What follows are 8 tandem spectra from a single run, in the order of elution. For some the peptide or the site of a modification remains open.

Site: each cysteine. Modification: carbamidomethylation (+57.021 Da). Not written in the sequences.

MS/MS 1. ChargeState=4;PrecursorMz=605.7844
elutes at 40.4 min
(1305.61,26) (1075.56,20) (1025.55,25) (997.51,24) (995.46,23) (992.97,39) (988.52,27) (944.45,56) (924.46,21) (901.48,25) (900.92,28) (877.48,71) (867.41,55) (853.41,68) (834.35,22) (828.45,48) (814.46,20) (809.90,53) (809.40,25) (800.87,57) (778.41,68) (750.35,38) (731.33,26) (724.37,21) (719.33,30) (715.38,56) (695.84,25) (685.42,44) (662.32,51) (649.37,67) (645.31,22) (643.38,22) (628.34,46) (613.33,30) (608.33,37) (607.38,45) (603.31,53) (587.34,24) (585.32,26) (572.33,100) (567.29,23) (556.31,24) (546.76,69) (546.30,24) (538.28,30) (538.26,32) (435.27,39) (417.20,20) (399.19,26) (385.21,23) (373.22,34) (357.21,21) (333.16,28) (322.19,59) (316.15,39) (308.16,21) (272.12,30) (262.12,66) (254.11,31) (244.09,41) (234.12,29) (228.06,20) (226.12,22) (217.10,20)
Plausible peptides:
* FNSSPSSLTGHDDSSSEIHIFR (secure, 99%)
Peak annotations: [(572.33, "y4"), (262.12, "b2"), (322.19, "y2"), (800.87, "y14(2+)"), (944.45, "y17(2+)"), (662.32, "y18(3+)"), (685.42, "y5"), (435.27, "y3"), (992.97, "y18(2+)"), (750.35, "y13(2+)"), (254.11, "internal-SSP-H2O"), (272.12, "internal-SSP"), (538.28, "y9(2+)"), (234.12, "a2"), (900.92, "y16(2+)"), (988.52, "y8"), (1305.61, "y11"), (901.48, "y7"), (385.21, "internal-PSSL"), (1075.56, "y9"), (814.46, "y6"), (417.20, "internal-SSEI")]

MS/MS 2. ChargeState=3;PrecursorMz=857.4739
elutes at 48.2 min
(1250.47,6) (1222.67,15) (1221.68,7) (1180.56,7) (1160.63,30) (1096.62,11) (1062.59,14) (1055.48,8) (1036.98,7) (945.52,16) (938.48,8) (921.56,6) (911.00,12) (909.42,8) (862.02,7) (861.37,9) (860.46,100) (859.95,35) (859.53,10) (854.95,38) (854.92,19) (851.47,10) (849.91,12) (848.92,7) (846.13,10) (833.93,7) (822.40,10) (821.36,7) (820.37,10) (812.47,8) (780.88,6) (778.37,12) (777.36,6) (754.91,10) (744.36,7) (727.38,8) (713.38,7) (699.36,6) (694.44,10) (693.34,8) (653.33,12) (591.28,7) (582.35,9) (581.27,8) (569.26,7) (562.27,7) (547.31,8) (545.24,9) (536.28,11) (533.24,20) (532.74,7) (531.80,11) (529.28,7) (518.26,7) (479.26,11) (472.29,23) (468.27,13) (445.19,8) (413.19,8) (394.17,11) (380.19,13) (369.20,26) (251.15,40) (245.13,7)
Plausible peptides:
* LHEVGTLAQISSIQGDQVILVGHR (secure, 99%)
Peak annotations: [(251.15, "b2"), (1160.63, "y22(2+)"), (369.20, "y3"), (1062.59, "b10"), (468.27, "y4"), (380.19, "b3"), (911.00, "y17(2+)"), (479.26, "b4"), (536.28, "b5"), (531.80, "b10(2+)"), (851.47, "precursor-H2O(3+)"), (694.44, "y6"), (754.91, "y14(2+)"), (547.31, "y10(2+)"), (1221.68, "y11"), (921.56, "y8")]

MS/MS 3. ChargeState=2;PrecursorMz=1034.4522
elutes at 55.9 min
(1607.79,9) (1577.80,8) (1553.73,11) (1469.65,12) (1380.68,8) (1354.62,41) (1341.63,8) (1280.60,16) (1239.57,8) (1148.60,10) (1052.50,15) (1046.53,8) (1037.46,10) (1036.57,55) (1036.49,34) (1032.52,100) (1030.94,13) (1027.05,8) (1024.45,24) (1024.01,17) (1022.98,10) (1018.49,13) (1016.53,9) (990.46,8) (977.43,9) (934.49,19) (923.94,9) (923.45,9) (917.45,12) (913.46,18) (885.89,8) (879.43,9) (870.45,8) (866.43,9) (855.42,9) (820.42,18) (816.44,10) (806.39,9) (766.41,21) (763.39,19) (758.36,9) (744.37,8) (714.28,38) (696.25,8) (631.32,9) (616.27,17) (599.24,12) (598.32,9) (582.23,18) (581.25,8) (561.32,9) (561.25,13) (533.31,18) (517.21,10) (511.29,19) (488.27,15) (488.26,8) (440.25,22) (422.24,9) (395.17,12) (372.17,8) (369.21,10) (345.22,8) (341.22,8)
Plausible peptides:
* GGPSNWDPYSEAMDVDSLK (uncertain, 60%)
Peak annotations: [(1354.62, "y12"), (714.28, "b7"), (582.23, "b6-NH3"), (395.17, "b5-H2O"), (1469.65, "y13"), (977.43, "y17(2+)"), (561.32, "y5"), (581.25, "b6-H2O"), (1239.57, "y11-H2O")]

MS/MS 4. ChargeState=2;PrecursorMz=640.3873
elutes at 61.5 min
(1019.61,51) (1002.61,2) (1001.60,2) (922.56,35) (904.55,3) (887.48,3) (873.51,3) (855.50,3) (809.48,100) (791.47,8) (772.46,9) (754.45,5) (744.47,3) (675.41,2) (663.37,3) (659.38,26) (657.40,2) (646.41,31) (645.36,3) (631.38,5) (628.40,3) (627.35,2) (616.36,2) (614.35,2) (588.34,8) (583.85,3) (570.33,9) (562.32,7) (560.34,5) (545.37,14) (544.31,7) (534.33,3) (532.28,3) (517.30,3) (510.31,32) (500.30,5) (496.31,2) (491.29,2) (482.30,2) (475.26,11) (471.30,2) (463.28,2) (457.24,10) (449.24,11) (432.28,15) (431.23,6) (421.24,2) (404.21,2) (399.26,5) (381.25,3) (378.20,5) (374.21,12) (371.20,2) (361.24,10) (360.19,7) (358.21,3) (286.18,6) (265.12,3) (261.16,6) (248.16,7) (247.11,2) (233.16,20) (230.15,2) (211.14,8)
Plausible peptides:
* LFPLYTLALTK (secure, 99%)
Peak annotations: [(809.48, "y7"), (1019.61, "y9"), (922.56, "y8"), (510.31, "y9(2+)"), (646.41, "y6"), (659.38, "internal-PLYTLA"), (233.16, "a2"), (432.28, "y4"), (545.37, "y5"), (374.21, "internal-PLY"), (475.26, "internal-PLYT"), (449.24, "internal-YTLA"), (361.24, "y3"), (791.47, "y7-H2O"), (588.34, "internal-PLYTL"), (211.14, "internal-PL"), (360.19, "internal-LYT-H2O"), (248.16, "y2"), (261.16, "b2"), (286.18, "internal-TLA"), (378.20, "internal-LYT"), (399.26, "internal-TLAL"), (631.38, "precursor-H2O(2+)"), (628.40, "y6-H2O"), (265.12, "internal-YT"), (583.85, "y10(2+)"), (904.55, "y8-H2O"), (358.21, "b3"), (1002.61, "y9-H2O isotope"), (491.29, "internal-LYTL"), (230.15, "y2-H2O"), (1001.60, "y9-H2O"), (471.30, "b4"), (247.11, "internal-YT-H2O")]

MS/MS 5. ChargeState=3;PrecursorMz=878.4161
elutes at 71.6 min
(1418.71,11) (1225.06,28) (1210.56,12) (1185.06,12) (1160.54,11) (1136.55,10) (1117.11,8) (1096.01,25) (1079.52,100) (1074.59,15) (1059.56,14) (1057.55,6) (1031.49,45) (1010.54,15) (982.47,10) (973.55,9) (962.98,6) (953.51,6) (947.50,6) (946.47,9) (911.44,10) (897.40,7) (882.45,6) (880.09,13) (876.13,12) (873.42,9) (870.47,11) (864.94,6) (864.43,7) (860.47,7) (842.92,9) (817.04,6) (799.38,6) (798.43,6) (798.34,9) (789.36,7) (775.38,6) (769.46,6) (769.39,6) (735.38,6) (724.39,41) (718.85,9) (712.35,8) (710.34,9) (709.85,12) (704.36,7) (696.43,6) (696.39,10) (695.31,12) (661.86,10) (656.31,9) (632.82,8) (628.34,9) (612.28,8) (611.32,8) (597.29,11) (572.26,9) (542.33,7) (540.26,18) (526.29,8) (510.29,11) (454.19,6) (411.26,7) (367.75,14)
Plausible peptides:
* LAEEEGNYLQDAWEHILTCVSR (probable, 90%)
Peak annotations: [(1031.49, "y17(2+)"), (1225.06, "y20(2+)"), (1096.01, "y18(2+)"), (1160.54, "y19(2+)"), (572.26, "b5"), (864.43, "y14(2+)"), (799.38, "y13-NH3(2+)"), (735.38, "y6"), (817.04, "y20(3+)")]

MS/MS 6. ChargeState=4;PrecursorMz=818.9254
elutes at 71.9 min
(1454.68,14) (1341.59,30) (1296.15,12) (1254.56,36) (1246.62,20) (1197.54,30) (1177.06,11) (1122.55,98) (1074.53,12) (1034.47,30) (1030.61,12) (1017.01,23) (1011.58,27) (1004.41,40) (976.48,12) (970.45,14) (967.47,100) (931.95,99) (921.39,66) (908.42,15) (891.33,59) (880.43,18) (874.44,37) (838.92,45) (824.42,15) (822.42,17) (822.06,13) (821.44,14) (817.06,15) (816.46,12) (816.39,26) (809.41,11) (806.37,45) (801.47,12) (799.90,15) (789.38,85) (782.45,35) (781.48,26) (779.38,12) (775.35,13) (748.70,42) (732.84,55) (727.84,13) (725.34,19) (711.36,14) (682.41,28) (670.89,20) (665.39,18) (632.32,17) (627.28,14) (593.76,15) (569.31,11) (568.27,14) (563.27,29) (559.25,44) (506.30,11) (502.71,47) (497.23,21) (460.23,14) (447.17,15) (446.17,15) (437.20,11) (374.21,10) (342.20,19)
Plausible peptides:
* VLEINLVTFPNVADAVLANGMFTHYDRPR (probable, 90%)
Peak annotations: [(967.47, "y17(2+)"), (931.95, "y16(2+)"), (1122.55, "y20(2+)"), (789.38, "y13(2+)"), (732.84, "y12(2+)"), (838.92, "y14(2+)"), (748.70, "y20(3+)"), (874.44, "y15(2+)"), (682.41, "b6"), (1011.58, "b9-H2O"), (781.48, "b7"), (1017.01, "y18(2+)"), (497.23, "internal-PNVAD"), (1246.62, "y22(2+)"), (342.20, "b3"), (665.39, "b6-NH3"), (568.27, "internal-PNVADA"), (1296.15, "y23(2+)")]

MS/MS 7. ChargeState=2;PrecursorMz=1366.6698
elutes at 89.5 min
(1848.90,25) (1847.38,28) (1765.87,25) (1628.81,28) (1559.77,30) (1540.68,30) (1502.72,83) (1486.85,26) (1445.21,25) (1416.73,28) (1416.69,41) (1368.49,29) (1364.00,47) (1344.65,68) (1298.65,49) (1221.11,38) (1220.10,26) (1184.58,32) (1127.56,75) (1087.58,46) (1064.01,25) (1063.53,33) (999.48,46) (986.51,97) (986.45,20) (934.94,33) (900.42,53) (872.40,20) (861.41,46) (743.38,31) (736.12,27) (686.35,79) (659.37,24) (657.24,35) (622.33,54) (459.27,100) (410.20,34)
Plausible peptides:
* TMVLETADLLTEVTESVDYYVQGR (probable, 90%)
Peak annotations: [(459.27, "y4"), (622.33, "y5"), (900.42, "y7"), (861.41, "b8"), (999.48, "y8"), (1087.58, "b10"), (1416.73, "b13"), (1628.81, "b15-H2O")]

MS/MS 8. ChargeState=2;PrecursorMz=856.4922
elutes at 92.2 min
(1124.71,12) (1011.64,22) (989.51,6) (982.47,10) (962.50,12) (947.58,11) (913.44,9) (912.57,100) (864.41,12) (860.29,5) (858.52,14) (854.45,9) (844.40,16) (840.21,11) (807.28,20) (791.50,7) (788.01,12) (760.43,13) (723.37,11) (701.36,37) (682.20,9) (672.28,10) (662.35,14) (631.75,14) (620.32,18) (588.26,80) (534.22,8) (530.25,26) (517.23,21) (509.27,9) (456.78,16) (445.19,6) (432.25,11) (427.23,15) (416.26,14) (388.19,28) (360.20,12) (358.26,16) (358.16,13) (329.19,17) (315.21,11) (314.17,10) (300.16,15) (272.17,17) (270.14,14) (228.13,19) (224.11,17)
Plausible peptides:
* (pyro)-QYIEAIVPPFIAVLR (probable, 90%)
Peak annotations: [(912.57, "y8"), (588.26, "b5"), (701.36, "b6"), (388.19, "b3"), (1011.64, "y9"), (517.23, "b4"), (456.78, "y8(2+)"), (360.20, "a3"), (1124.71, "y10")]

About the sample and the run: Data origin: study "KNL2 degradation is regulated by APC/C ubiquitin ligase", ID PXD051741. Taxonomy: Arabidopsis thaliana. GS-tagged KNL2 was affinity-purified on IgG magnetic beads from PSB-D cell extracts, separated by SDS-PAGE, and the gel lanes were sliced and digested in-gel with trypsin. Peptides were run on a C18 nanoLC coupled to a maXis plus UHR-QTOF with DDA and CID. Sample conditions: extract: IgG bead affinity purification, in-gel tryptic digest. Digested with trypsin. MS used: maXis.